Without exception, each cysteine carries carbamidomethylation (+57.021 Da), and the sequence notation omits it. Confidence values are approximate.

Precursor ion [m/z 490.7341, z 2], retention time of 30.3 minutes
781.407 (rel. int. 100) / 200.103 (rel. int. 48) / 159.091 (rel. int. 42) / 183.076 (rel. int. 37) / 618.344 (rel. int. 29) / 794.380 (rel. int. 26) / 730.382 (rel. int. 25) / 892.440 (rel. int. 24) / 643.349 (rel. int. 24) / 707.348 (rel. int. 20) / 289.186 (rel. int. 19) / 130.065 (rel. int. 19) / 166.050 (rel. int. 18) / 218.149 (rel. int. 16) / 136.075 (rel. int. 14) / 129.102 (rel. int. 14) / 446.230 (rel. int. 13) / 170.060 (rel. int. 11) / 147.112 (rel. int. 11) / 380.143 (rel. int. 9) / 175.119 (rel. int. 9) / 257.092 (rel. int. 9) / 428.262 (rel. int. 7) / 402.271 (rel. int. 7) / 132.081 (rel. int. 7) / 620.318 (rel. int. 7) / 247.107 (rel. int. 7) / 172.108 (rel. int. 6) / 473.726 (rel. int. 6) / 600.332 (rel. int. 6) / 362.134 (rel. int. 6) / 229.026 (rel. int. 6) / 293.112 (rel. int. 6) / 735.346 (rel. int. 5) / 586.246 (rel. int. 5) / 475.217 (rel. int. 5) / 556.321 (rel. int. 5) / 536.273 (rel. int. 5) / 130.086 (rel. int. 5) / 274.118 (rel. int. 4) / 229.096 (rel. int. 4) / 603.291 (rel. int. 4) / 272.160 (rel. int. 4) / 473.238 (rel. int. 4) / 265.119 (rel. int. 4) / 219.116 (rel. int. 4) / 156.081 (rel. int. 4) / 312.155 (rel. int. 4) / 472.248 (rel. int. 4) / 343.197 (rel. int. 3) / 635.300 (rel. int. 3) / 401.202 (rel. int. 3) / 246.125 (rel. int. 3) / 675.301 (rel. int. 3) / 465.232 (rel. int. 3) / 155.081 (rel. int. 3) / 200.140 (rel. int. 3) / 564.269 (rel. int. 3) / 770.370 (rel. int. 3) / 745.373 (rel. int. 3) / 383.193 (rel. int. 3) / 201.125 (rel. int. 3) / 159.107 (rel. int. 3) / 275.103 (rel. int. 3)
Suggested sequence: WSSQGM[Oxidation]LR
Est. probability: 99%
Modified residues: oxidation on M6 | Explained intensity: 24% | Bonds covered: 4 of 7 | Observed mass: 979.454 Da | Order taken from the database: Q4-L7
Marked peaks:
175.119	y1
620.318	y5
707.348	y6
794.380	y7
274.118	b2
428.262	y4-CH4SO
556.321	y5-CH4SO
603.291	y5-NH3
643.349	y6-CH4SO
730.382	y7-CH4SO
246.125	a2
159.091	Imm-W
Likely interfering peptide: AQYESLAAK/2 at m/z 490.76, with y1 147.112, b2 200.103, y2 218.149, y3 289.186, y4 402.271, y6 618.344, y7 781.407

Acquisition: Derived from Homo sapiens. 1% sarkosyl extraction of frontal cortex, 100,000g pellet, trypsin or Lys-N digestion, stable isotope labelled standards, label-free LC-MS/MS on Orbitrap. Recorded for this sample: material: frontal cortex; clinical group: Alzheimer's disease. For digestion, trypsin was used. The instrument was Orbitrap Eclipse, and the fragmentation method was HCD.